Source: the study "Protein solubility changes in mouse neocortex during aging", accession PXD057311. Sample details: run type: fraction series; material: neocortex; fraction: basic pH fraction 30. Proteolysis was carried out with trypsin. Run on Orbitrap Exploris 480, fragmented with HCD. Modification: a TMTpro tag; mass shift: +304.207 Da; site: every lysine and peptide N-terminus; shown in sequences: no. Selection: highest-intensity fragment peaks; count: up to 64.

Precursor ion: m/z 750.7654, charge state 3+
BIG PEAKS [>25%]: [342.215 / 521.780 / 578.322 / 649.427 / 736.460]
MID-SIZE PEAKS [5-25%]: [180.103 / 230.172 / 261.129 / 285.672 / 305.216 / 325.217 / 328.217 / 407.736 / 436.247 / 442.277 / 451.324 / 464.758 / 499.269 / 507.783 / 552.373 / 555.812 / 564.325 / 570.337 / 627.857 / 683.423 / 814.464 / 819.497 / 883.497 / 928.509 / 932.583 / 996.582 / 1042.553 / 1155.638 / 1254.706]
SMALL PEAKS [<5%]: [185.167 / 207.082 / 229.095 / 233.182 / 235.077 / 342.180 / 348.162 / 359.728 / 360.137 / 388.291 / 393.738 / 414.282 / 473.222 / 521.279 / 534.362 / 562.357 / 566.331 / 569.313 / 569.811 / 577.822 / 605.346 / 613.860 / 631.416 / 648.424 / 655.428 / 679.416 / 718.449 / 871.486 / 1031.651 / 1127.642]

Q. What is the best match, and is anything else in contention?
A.
#1 HQLMGGNLVIM[Oxidation]SPTK | 99%

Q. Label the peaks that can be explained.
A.
- y1, 451.324
- y2, 552.373
- y3, 649.427
- y3++, 325.217
- y4, 736.460
- y5, 883.497
- y6, 996.582
- b1, 442.277
- b2, 570.337
- b2++, 285.672
- b3, 683.423
- b3++, 342.215
- b4, 814.464
- b4++, 407.736
- b5, 871.486
- b5++, 436.247
- b6, 928.509
- b6++, 464.758
- b7, 1042.553
- b7++, 521.780
- b8, 1155.638
- b8++, 578.322
- b9, 1254.706
- b9++, 627.857
- y2-H2O, 534.362
- y3-H2O, 631.416
- y4-H2O, 718.449
- y4-H2O++, 359.728
- y5-CH4SO, 819.497
- y6-CH4SO, 932.583
- y7-CH4SO, 1031.651
- b8-H2O++, 569.313
- b8-NH3++, 569.811
- a1, 414.282
- a3, 655.428
- a8, 1127.642
- int M[Oxidation]S-CO, 207.082
- int GGN, 229.095
- int M[Oxidation]S, 235.077
- int IM[Oxidation], 261.129
- int GGNL, 342.180
- int IM[Oxidation]S, 348.162
- int MGGN, 360.137
- whole tag, 305.216